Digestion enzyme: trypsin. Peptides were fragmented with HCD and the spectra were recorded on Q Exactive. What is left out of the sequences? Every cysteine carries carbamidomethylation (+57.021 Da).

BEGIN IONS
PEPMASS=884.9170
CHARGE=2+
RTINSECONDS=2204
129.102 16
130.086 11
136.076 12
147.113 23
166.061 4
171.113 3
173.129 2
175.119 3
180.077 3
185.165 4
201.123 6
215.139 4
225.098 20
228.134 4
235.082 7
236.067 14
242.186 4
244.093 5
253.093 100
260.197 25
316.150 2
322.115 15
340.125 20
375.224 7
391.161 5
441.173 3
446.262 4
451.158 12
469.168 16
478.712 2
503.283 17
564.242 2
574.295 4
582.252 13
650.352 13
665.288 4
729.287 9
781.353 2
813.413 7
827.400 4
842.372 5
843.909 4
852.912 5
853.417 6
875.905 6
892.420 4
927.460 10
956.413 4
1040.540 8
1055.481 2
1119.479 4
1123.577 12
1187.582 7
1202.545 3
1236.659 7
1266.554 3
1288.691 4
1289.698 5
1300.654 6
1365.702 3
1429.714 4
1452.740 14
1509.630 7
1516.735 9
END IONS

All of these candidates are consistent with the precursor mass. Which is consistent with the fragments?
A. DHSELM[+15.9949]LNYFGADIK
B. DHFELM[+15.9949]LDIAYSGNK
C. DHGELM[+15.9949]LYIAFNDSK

Best fit: A
How many b and y ions match? 25 for A, 4 for B and 4 for C.

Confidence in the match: 99%
Identified fragments: y1-H2O+ at 129.102, y1-NH3+ at 130.086, Imm-Y at 136.076, y1+ at 147.113, a2+ at 225.098, int LN at 228.134, b2-H2O+ at 235.082, y2-H2O+ at 242.186, int GAD at 244.093, b2+ at 253.093, y2+ at 260.197, b3-H2O+ at 322.115, b3+ at 340.125, y3+ at 375.224, int FGAD at 391.161, a4+ at 441.173, y4+ at 446.262, b4-H2O+ at 451.158, b4+ at 469.168, b8++ at 478.712, y5+ at 503.283, b5-H2O+ at 564.242, b5+ at 582.252, y6+ at 650.352, b6-CH4SO+ at 665.288, b6+ at 729.287, y7+ at 813.413, y14++ at 827.400, b7+ at 842.372, parent-CH4SO++ at 852.912, parent-CH4SO++ iso1 at 853.417, parent-H2O++ at 875.905, b8-CH4SO+ at 892.420, y8+ at 927.460, b8+ at 956.413, y9+ at 1040.540, b9-CH4SO+ at 1055.481, b9+ at 1119.479, y10-CH4SO+ at 1123.577, y10+ at 1187.582, b10-CH4SO+ at 1202.545, y11-CH4SO+ at 1236.659, b10+ at 1266.554, y11+ at 1300.654, y12-CH4SO+ at 1365.702, y12+ at 1429.714, y13-CH4SO+ at 1452.740, b13+ at 1509.630, y13+ at 1516.735